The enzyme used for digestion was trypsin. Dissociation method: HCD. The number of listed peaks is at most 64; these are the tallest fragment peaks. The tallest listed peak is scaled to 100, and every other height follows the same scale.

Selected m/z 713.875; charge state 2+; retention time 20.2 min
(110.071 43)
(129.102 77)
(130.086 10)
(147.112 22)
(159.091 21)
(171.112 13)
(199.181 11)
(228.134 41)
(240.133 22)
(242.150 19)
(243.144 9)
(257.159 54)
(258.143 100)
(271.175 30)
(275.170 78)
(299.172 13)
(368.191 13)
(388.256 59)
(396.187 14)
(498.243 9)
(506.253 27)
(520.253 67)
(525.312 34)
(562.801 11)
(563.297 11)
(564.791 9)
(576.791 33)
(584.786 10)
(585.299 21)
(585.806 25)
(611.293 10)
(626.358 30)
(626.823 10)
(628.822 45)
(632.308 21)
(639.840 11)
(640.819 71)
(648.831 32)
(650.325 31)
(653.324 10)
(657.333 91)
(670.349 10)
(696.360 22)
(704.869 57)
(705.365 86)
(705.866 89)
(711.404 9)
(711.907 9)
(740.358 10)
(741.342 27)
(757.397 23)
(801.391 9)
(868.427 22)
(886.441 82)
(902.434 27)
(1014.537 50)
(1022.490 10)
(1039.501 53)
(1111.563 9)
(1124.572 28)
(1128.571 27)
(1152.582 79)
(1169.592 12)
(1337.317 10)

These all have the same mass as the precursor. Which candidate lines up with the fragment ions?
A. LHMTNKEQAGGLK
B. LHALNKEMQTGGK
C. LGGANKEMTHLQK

C. Matches (b and y ions) = 3 for A, 3 for B and 23 for C.

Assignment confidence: 99%
Peak assignments: 258.143 -> y2-NH3 | 657.333 -> y12++ | 705.866 -> prec-NH3++ M+1 | 705.365 -> prec-NH3++ | 886.441 -> y7 | 1152.582 -> b11 | 275.170 -> y2 | 129.102 -> y1-H2O | 640.819 -> b12++ | 520.253 -> b10++ | 388.256 -> y3 | 704.869 -> prec-H2O++ | 257.159 -> y2-H2O | 1039.501 -> b10 | 1014.537 -> y8 | 628.822 -> y11++ | 110.071 -> imm(H) | 228.134 -> b3 | 525.312 -> y4 | 576.791 -> b11++ | 648.831 -> y12-NH3++ | 626.358 -> y5 | 271.175 -> a4 | 902.434 -> b9 | 1128.571 -> y9 | 757.397 -> y6 | 147.112 -> y1 | 868.427 -> y7-H2O | 632.308 -> b12-NH3++ | 242.150 -> LQ internal | 396.187 -> b5-NH3 | 171.112 -> b2 | 299.172 -> b4 | 130.086 -> y1-NH3 | 670.349 -> b7 | 653.324 -> b7-NH3 | 801.391 -> b8 | 243.144 -> NK internal | 564.791 -> y9++ | 1111.563 -> y9-NH3